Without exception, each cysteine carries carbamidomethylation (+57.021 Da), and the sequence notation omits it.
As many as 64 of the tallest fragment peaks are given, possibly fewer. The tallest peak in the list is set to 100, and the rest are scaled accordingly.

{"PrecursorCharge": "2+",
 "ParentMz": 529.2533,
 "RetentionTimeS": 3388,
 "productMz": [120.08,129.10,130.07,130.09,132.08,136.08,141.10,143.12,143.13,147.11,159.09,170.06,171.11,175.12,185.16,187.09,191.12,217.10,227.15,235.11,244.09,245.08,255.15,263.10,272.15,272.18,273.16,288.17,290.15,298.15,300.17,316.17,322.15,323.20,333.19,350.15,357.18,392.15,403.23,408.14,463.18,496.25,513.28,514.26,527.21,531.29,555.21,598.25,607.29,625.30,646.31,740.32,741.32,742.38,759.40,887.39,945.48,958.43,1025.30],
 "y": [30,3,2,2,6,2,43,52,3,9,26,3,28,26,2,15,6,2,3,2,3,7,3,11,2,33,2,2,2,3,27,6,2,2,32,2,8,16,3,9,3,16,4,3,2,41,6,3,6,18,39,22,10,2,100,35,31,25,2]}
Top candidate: VAFDEYWK - 99%
Chemical formula: C52H68N10O14
Mass error: +0.4 ppm
Intensity explained: 50%
Backbone bonds with an ion: 7 of 7
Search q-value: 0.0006
Measured neutral mass: 1056.492 Da
Peak annotations: 120.08 -> Imm-F, 129.10 -> y1-H2O, 130.09 -> y1-NH3, 136.08 -> Imm-Y, 143.12 -> a2, 147.11 -> y1, 159.09 -> Imm-W, 171.11 -> b2, 235.11 -> int. FD-CO, 245.08 -> int. DE, 263.10 -> int. FD, 300.17 -> b3-H2O, 316.17 -> y2-NH3, 322.15 -> int. YW-CO, 333.19 -> y2, 350.15 -> int. YW, 392.15 -> int. FDE, 408.14 -> int. DEY, 463.18 -> int. AFDE, 496.25 -> y3, 555.21 -> int. FDEY, 607.29 -> y4-H2O, 625.30 -> y4, 740.32 -> y5, 741.32 -> y5 13C, 887.39 -> y6, 958.43 -> y7

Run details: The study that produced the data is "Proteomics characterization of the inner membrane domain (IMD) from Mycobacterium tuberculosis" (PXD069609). Sample source (organism): Mycobacterium tuberculosis TBR27. Membrane fractions pelleted, SDS-PAGE short run, in-gel trypsin digestion; nanoLC on C18 column, 150 min gradient, Q Exactive DDA, HCD. Experimental condition: material: inner membrane domain fraction; medium: Middlebrook 7H9 with OADC. Proteins were digested with trypsin. Mass spectrometer used: Q Exactive.